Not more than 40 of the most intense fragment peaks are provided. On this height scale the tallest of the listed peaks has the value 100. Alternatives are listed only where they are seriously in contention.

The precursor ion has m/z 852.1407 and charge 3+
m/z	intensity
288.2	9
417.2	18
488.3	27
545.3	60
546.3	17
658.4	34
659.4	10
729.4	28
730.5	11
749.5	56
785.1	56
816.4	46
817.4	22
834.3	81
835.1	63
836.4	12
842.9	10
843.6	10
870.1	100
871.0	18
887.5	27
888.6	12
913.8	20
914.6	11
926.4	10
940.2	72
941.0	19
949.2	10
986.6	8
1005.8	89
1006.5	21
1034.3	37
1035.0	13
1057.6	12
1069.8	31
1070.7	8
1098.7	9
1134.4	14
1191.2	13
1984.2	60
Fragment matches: y2 +IR at 288.2, y3 +E at 417.2, y4 +A at 488.3, y5 +G at 545.3, y6 +I at 658.4, y8 +SA at 816.4, y9 +A at 887.5, y10 +V at 986.6, y11 +A at 1057.6, b9 at 1098.7, b13 2+ at 749.5, b14 2+ +A at 785.1, b15 2+ +V at 834.3, b16 2+ +A at 870.1, b17 2+ +S at 913.8, b18 2+ +A at 949.2, b19 2+ +I at 1005.8, b20 2+ +G at 1034.3, b21 2+ +A at 1069.8, b22 2+ +E at 1134.4, b18-H2O 2+ at 940.2, y7 or y15 2+ at 729.4, y5 isotope at 546.3, y6 isotope at 659.4, y8 isotope at 817.4, y9 isotope at 888.6
Proposed sequence: [TMT6plex]-QAIAALETAAEQAAVASAIGAEIR, 99%
Share of listed intensity explained: 77%; Bonds covered: 11 of 23; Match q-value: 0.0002; From protein: TPR repeat (Synpcc7942_1495, Q31N44); Organism: Synechococcus elongatus; Neutral mass: 2553.400 Da; Order not shown by the fragments: Q1-A9, A10-A13, I23-R24

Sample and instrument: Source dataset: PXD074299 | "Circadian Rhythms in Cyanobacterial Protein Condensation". Sample source (organism): Synechococcus elongatus PCC 7942 = FACHB-805. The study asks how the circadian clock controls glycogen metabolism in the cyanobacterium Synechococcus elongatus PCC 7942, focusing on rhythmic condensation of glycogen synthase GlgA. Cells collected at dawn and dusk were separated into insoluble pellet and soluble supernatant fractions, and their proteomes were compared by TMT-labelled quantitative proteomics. Recorded for this sample: strain: PCC 7942; time: dawn; extract: soluble supernatant fraction. Proteins were proteolysed with trypsin. The fragmentation method was CID, and the measurements were made on Orbitrap Fusion Lumos. Fragment masses are of low resolution, good to about 0.5 m/z.